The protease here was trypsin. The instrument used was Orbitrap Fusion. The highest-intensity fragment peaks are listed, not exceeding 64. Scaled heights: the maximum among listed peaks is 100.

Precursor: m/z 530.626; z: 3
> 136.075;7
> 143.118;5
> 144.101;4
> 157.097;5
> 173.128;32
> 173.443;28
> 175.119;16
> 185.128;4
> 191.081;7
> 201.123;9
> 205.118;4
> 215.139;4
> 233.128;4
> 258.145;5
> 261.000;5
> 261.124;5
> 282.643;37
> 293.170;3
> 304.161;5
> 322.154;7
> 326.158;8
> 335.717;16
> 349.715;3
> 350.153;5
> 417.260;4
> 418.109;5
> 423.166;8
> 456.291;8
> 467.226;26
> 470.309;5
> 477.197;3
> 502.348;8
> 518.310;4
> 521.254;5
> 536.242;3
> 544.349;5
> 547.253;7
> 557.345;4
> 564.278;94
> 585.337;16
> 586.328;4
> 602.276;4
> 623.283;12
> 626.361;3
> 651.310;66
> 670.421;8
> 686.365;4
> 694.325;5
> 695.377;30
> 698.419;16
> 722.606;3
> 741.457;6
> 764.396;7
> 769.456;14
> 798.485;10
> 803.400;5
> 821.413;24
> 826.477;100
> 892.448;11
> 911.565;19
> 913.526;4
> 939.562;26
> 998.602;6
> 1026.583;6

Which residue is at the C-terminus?
Residue: arginine (R).

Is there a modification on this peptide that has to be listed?
Negative.

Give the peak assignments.
mz,ion
175.119,y1
304.161,y2
467.226,y3
564.278,y4
282.643,y4(2+)
651.310,y5
326.158,y5(2+)
764.396,y6
821.413,y7
892.448,y8
695.377,y12(2+)
201.123,b2
456.291,b4
585.337,b5
293.170,b5(2+)
698.419,b6
349.715,b6(2+)
769.456,b7
826.477,b8
939.562,b9
547.253,y4-NH3
803.400,y7-H2O
173.128,a2
670.421,a6
741.457,a7
798.485,a8
911.565,a9
185.128,internal IA
233.128,internal PY-CO
258.145,internal GLS
261.124,internal PY
477.197,internal SPYE
136.075,imm Y

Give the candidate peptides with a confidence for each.
* SLVREIAGLSPYER: 0.99

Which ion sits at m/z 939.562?
At m/z 939.562: b9, corresponding to the first 9 residues (SLVREIAGL), charge 1+.

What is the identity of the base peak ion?
m/z 826.477 represents b8, namely the first 8 residues (SLVREIAG), charge 1+.